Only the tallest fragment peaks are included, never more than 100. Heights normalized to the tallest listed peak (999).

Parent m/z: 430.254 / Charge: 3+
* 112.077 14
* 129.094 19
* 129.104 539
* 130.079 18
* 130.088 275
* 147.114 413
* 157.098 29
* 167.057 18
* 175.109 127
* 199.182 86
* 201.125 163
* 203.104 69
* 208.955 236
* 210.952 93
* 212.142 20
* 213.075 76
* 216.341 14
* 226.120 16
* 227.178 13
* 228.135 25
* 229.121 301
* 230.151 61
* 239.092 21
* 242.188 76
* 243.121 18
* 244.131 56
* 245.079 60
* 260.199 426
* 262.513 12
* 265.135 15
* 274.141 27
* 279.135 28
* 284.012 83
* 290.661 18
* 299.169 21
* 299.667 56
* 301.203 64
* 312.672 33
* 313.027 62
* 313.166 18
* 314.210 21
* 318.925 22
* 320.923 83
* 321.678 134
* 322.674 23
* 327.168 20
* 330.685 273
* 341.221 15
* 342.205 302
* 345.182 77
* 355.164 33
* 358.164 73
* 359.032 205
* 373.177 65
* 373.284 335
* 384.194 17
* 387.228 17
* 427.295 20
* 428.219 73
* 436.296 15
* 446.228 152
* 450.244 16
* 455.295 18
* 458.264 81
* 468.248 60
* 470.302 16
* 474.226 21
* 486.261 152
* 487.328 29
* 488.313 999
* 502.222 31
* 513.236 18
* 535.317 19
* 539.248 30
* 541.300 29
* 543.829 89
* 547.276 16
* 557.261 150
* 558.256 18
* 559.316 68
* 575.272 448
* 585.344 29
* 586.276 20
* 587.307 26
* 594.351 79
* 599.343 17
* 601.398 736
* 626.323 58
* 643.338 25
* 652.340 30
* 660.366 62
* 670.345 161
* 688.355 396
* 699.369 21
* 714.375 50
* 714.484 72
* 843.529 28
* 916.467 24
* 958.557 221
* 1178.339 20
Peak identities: y1+ +K 147.114, y2+ +L 260.199, y3+ +L 373.284, y4+ +N(+0.98) 488.313, y5+ +L 601.398, y5++ 301.203, y6+ +L 714.484, y7+ +E 843.529, y8+ +D 958.557, y9++ +K 543.829, y10++ +T 594.351, b2+ +TT 203.104, b4+ +KD 446.228, b5+ +E 575.272, b6+ +L 688.355, b8+ +LN(+0.98) 916.467, y1-H2O+ 129.104, y1-NH3+ 130.088, y2-H2O+ 242.188, y4-H2O+ 470.302, y9-NH3++ 535.317, y10-H2O++ 585.344, b3-H2O++ 157.098, b4-H2O+ 428.219, b5-H2O+ 557.261, b5-H2O++ 279.135, b6-H2O+ 670.345, a2+ 175.109, a5+ 547.276, a6+ 660.366, int. LL-CO 199.182, int. LN(+0.98)-CO 201.125, int. TK-H2O 212.142, int. LL 227.178, int. LN(+0.98) 229.121, int. TK 230.151, int. KD 244.131, int. DE 245.079, int. TKD-H2O 327.168, int. LLN(+0.98) 342.205, int. TKD 345.182, int. KDE-H2O 355.164, int. DEL 358.164, int. KDE 373.177, int. TKDE 474.226, int. KDEL 486.261
Match: TTKDELLN(+0.98)LLK
Posterior probability: 0.99
Runners-up: none in contention
Modified residues: deamidation on N8
Chemical formula: C57H101N13O20
Theoretical neutral mass: 1287.7286 Da
From protein: DEP domain-containing protein 7 (DEPDC7, Q96QD5)
Residues: 467-477
Precursor neutral mass: 1287.740 Da
Order not fixed by the main ion series: none

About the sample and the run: The sample is from Homo sapiens. Enzyme: trypsin. Acquired with HCD fragmentation.